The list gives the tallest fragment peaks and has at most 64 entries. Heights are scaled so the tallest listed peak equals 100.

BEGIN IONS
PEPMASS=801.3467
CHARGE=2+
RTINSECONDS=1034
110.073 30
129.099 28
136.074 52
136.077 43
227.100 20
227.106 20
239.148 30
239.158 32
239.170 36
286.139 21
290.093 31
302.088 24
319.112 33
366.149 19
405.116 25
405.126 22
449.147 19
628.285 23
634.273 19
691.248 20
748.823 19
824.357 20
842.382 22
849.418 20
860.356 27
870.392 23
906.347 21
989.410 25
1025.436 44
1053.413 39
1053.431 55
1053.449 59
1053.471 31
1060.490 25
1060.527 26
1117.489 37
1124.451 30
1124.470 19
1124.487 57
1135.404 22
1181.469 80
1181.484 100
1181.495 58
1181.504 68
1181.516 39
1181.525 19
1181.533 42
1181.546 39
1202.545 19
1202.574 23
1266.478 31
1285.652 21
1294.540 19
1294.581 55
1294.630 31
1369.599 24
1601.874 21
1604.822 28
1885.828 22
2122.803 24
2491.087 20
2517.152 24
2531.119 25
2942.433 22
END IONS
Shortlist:
* FAM[Oxidation]MHGGTGFAGIDSS (0.85)
Modifications: oxidation on M3 | Formula: C68H100N18O23S2 | Theoretical neutral mass: 1600.6650 Da | Error: +8.6 ppm | Explained intensity: 21% | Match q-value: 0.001 | Neutral mass: 1600.679 Da
Peak labels:
imm. H: 110.073
y3-H2O: 290.093
b3: 366.149
b15^2: 748.823
b9: 906.347
a10: 1025.436
b10: 1053.431
b12-CH4SO: 1117.489
b11: 1124.470
b12: 1181.484
b13: 1294.581

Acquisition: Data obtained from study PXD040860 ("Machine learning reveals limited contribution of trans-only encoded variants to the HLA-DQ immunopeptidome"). Taxon: Homo sapiens. Conditions of this sample: run type: fraction series; strain: IHW09090; material: HLA-homozygous B lymphoblastoid cells; medium: RPMI with 15% fetal bovine serum and sodium pyruvate; extract: HLA-DQ-bound peptides (SPVL3 antibody affinity eluate); fraction: RP-HPLC fraction 22. Peptides analyzed as is, no protease digest. Instrument: TripleTOF 5600.